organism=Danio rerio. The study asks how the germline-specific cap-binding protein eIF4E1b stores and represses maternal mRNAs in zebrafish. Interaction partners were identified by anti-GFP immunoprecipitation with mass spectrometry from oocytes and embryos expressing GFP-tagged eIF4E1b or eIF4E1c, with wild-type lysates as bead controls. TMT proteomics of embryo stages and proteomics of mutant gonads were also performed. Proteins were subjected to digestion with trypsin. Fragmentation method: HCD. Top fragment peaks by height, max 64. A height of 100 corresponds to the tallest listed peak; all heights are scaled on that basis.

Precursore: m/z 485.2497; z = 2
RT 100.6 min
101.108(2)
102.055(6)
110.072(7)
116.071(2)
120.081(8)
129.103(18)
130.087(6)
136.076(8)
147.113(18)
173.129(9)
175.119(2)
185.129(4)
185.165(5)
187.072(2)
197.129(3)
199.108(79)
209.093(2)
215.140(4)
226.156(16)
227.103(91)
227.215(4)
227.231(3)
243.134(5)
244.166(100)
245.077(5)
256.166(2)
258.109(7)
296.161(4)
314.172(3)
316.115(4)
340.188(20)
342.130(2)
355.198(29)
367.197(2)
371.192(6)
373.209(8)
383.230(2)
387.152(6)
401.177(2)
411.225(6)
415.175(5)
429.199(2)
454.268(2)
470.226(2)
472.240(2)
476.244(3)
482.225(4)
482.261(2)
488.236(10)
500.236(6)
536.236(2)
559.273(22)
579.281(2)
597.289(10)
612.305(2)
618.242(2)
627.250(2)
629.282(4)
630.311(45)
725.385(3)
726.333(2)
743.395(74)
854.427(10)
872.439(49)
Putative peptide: PELAADEPK - 99%
Mass error: +3.5 ppm
Bonds covered: 8 of 8
Protein: Eukaryotic translation initiation factor 4 gamma 1a isoform X1 (eif4g1a, A0A8M3B020)
Neutral mass: 968.485 Da
Peptide ends: one end was not made by the enzyme
Residues the ladder does not order: none
Peak labels:
101.108(2) immonium K
102.055(6) immonium E
110.072(7) ?
116.071(2) ?
120.081(8) ?
129.103(18) y(1)-H2O
130.087(6) y(1)-NH3
136.076(8) ?
147.113(18) y(1)
173.129(9) ?
175.119(2) ?
185.129(4) int. LA
185.165(5) ?
187.072(2) int. AD
197.129(3) ?
199.108(79) a(2)
209.093(2) b(2)-H2O
215.140(4) int. EL-CO
226.156(16) y(2)-H2O
227.103(91) b(2)
227.215(4) ?
227.231(3) ?
243.134(5) int. EL
244.166(100) y(2)
245.077(5) int. DE
256.166(2) int. LAA
258.109(7) int. AAD
296.161(4) int. ELA-H2O
314.172(3) int. ELA
316.115(4) int. ADE
340.188(20) b(3)
342.130(2) int. DEP
355.198(29) y(3)-H2O
367.197(2) ?
371.192(6) int. LAAD
373.209(8) y(3)
383.230(2) a(4)
387.152(6) int. AADE
401.177(2) ?
411.225(6) b(4)
415.175(5) ?
429.199(2) ?
454.268(2) a(5)
470.226(2) y(4)-H2O
472.240(2) ?
476.244(3) parent-H2O 2+
482.225(4) ?
482.261(2) b(5)
488.236(10) y(4)
500.236(6) ?
536.236(2) ?
559.273(22) y(5)
579.281(2) b(6)-H2O
597.289(10) b(6)
612.305(2) y(6)-H2O
618.242(2) ?
627.250(2) ?
629.282(4) ?
630.311(45) y(6)
725.385(3) y(7)-H2O
726.333(2) b(7)
743.395(74) y(7)
854.427(10) y(8)-H2O
872.439(49) y(8)